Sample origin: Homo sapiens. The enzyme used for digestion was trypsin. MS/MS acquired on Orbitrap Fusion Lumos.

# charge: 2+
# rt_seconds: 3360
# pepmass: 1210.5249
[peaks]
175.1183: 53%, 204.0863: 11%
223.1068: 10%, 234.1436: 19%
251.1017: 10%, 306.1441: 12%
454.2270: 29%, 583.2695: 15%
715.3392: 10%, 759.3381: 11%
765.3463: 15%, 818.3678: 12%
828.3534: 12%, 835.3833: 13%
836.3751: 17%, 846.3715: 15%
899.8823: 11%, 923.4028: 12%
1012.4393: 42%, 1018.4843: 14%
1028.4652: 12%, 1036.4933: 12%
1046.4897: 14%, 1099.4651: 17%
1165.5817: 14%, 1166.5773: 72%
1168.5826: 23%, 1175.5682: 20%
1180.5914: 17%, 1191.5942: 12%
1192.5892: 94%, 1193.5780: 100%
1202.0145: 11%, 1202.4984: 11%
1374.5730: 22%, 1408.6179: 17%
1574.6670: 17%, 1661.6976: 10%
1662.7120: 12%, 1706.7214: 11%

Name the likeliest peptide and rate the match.
SYIGSNHSSLGSMSPSNMEGYSK (0.99)

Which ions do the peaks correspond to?
y9: 1012.4393
y4: 454.2270
y13: 1374.5730
y2: 234.1436
y15: 1574.6670
y10: 1099.4651
b14: 1408.6179
b8: 846.3715
y5: 583.2695
b10: 1046.4897
a10: 1018.4843
b10-H2O: 1028.4652
y16 13C: 1662.7120
y7: 828.3534
b7: 759.3381
y17^2+: 899.8823
precursor-NH3^2+: 1202.0145
b17: 1706.7214
y16: 1661.6976
a2: 223.1068
b2: 251.1017

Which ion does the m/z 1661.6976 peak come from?
m/z 1661.6976 is y16: the last 16 residues (SSLGSMSPSNMEGYSK), charge 1+.

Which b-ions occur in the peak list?
b2, b7, b8, b10, b14 and b17.

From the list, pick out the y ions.
y2, y4, y5, y7, y9, y10, y13, y15, y16 and y17.